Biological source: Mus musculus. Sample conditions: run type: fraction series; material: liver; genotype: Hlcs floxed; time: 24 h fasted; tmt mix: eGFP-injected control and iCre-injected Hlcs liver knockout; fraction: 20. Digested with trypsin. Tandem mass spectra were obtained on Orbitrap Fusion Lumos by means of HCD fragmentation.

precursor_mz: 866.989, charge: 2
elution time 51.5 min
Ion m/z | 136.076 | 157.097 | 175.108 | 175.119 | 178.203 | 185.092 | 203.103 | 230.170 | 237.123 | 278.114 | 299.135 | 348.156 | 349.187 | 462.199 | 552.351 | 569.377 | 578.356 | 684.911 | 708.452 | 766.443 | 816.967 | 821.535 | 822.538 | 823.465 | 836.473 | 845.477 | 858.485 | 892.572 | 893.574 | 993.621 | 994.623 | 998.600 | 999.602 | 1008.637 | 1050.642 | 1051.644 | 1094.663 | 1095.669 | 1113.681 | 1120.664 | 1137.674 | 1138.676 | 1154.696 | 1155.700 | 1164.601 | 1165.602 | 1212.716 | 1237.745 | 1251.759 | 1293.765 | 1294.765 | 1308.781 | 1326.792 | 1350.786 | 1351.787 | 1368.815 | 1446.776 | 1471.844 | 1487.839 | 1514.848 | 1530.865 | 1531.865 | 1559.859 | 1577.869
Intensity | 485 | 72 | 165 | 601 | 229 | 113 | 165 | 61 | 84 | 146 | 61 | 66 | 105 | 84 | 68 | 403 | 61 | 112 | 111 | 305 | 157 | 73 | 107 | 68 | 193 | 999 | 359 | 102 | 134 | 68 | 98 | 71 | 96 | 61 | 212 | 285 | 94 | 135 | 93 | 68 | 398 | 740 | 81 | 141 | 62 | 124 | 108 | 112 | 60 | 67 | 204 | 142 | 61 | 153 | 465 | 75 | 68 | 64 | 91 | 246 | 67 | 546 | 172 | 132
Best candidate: TTYGGVSGTAIRPIALR, 90%
Chemical formula: C76H129N23O23; Cleavages seen: 4 of 16; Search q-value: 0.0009; Species: Mus musculus
Ions assigned: 175.119 y1, 136.076 Imm-Y, 569.377 y5, 1137.674 y11-NH3, 1050.642 y10-NH3, 175.108 a2, 203.103 b2, 1350.786 y14-NH3, 278.114 internal YGG, 185.092 b2-H2O, 708.452 y6-NH3, 892.572 y8-NH3, 462.199 b5-H2O, 1154.696 y11, 821.535 y7-NH3, 552.351 y5-NH3, 993.621 y9-NH3, 1293.765 y13-NH3, 1530.865 y15, 348.156 b3-H2O, 1164.601 b12